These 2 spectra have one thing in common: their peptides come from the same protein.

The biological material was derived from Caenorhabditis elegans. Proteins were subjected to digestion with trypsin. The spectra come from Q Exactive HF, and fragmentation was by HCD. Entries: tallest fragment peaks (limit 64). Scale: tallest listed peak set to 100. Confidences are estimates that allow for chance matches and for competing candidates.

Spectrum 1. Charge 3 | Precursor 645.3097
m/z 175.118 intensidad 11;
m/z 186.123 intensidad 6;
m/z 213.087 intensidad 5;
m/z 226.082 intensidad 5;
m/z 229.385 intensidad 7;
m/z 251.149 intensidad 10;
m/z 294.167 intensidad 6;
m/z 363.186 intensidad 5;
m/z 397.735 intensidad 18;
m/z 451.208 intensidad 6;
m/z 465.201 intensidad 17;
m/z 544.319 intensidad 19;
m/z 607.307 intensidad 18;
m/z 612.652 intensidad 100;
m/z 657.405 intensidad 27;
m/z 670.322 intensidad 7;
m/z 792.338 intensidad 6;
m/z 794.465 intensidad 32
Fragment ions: 175.118 y1, 544.319 y4, 657.405 y5, 794.465 y6, 397.735 y6++, 294.167 b2, 363.186 b3-H3PO4, 792.338 b7-H3PO4, 465.201 b8-H3PO4++, 612.652 parent-H3PO4+++, 251.149 int. HL
First choice: RHS[Phospho]GDQEHLHLLQQR 99%

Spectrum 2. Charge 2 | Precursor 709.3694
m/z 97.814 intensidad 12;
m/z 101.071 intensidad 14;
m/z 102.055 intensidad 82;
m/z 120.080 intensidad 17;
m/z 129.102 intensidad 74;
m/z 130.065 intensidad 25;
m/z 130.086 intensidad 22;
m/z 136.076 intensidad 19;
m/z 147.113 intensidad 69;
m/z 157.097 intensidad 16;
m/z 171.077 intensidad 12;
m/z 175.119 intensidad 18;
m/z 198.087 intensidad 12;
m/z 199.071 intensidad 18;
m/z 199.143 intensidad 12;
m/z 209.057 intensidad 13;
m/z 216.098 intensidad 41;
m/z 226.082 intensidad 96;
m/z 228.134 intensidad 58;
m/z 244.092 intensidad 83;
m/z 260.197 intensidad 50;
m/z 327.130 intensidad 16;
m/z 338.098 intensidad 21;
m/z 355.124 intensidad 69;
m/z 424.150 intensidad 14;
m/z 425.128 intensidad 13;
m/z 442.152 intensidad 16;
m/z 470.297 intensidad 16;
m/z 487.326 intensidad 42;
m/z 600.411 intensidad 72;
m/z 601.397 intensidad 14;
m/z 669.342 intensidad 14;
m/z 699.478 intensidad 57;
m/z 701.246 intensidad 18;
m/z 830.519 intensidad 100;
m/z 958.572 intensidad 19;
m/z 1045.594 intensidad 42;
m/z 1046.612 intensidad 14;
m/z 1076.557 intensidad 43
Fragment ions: 147.113 y1, 260.197 y2, 487.326 y4, 600.411 y5, 699.478 y6, 830.519 y7, 958.572 y8, 1045.594 y9, 244.092 b2, 129.102 y1-H2O, 130.086 y1-NH3, 470.297 y4-NH3, 226.082 b2-H2O, 355.124 b3-H2O, 442.152 b4-H2O, 102.055 a1, 216.098 a2, 228.134 int. LN, 101.071 immonium Q
First choice: ENESQMVLNILK 99%

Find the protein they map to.
RAVE complex protein Rav1 C-terminal domain-containing protein (rbc-1, A0A4V0IKJ4).